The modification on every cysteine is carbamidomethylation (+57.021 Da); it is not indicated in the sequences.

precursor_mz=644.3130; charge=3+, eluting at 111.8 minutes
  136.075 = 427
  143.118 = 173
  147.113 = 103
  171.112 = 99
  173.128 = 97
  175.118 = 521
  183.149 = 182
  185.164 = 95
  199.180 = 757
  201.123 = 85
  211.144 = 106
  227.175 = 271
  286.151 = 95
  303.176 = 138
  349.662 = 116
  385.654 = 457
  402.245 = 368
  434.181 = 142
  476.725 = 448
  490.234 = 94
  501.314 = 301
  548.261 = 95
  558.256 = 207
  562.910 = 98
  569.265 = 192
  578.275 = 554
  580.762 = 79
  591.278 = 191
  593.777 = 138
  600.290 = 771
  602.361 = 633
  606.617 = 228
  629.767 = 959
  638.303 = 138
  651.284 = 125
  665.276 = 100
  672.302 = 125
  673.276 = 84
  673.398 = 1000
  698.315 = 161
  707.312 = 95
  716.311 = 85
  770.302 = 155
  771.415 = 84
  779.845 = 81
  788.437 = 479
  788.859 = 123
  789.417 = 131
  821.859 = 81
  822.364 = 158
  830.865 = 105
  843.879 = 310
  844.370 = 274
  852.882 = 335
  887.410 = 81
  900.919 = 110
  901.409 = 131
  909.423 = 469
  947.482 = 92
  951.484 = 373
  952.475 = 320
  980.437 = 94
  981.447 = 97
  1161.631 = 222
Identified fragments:
* 175.12 = y1
* 303.18 = y2
* 402.25 = y3
* 501.31 = y4
* 602.36 = y5
* 673.40 = y6
* 951.48 = y8
* 1161.63 = y10
* 852.88 = y14²⁺
* 909.42 = y15²⁺
* 606.62 = y15³⁺
* 227.18 = b2
* 770.30 = b6
* 980.44 = b8
* 286.15 = y2-NH3
* 779.85 = y13-NH3²⁺
* 843.88 = y14-H2O²⁺
* 844.37 = y14-NH3²⁺
* 199.18 = a2
* 638.30 = precursor-H2O³⁺
* 173.13 = internal-TV-CO
* 183.15 = internal-PI-CO
* 201.12 = internal-TV
* 211.14 = internal-PI
* 136.08 = immonium Y
* 981.45 = b8 M+1
Best match: ILENFDPIYDATVVQR + a calcium ion in place of two protons (+37.947 Da) (site open) (prob. 90%)
Source protein: Glutamyl-tRNA(Gln) amidotransferase subunit A (gatA, A0ABM5LTF3) | Protein positions: 95-110

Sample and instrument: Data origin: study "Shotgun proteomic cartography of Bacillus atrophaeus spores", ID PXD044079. The material is from Bacillus atrophaeus ATCC 9372. Recorded for this sample: strain: ATCC 9372; material: spores; extract: SDS-PAGE single band, trypsin digest. Protein cleavage by trypsin. Mass spectrometer: Q Exactive HF.